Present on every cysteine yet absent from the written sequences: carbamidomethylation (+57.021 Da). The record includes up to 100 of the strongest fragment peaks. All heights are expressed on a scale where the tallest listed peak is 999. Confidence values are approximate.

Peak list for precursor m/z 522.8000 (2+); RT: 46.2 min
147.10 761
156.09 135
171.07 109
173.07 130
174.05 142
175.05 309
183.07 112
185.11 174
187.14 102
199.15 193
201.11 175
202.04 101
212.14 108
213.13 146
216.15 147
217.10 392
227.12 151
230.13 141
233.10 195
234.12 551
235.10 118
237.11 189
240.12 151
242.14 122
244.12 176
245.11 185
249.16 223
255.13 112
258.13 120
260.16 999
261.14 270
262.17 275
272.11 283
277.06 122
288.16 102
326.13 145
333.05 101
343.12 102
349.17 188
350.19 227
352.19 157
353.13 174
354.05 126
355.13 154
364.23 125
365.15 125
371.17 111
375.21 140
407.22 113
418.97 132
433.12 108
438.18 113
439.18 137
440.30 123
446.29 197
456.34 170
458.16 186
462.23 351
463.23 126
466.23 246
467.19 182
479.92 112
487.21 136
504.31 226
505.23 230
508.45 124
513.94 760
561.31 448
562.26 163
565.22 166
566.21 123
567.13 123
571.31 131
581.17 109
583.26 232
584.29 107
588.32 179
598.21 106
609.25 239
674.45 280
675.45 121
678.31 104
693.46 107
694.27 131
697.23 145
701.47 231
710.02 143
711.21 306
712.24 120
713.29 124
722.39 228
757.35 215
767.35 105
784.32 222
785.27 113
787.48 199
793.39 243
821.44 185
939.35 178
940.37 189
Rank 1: QEIIVLDSK
Confidence: 0.99
Modified residues: none; Chemical formula: C46H81N11O16; Share of listed intensity explained: 32%; Cleavages seen: 7 of 8; Taxon: Homo sapiens; Precursor neutral mass: 1043.585 Da; Order taken from the database: Q1-E2
Fragment ions: y1+ = 147.10, y2-H2O+ = 216.15, y2-NH3+ = 217.10, a2+ = 230.13, y2+ = 234.12, b2-H2O+ = 240.12, b2+ = 258.13, a3+ = 343.12, y3+ = 349.17, b3-H2O+ = 353.13, b3+ = 371.17, y4+ = 462.23, y4+ isotope = 463.23, b4-H2O+ = 466.23, precursor-H2O++ = 513.94, y5+ = 561.31, y5+ isotope = 562.26, b5+ = 583.26, b5+ isotope = 584.29, y6+ = 674.45, y6+ isotope = 675.45, y7+ = 787.48, b7-H2O+ = 793.39

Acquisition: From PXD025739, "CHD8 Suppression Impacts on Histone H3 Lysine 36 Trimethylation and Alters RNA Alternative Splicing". Sample: Homo sapiens. Experimental condition: strain: iPSC-derived neural progenitor line GM8330-8; material: nuclear fraction; treatment: CHD8 immunoprecipitation (antibody NB100-60417, N-terminal); extract: co-immunoprecipitate, in-gel trypsin digest. Proteolysis: trypsin. Spectra from Orbitrap Fusion, fragmentation method HCD. Fragments were measured at unit resolution, so match them within 0.5 m/z.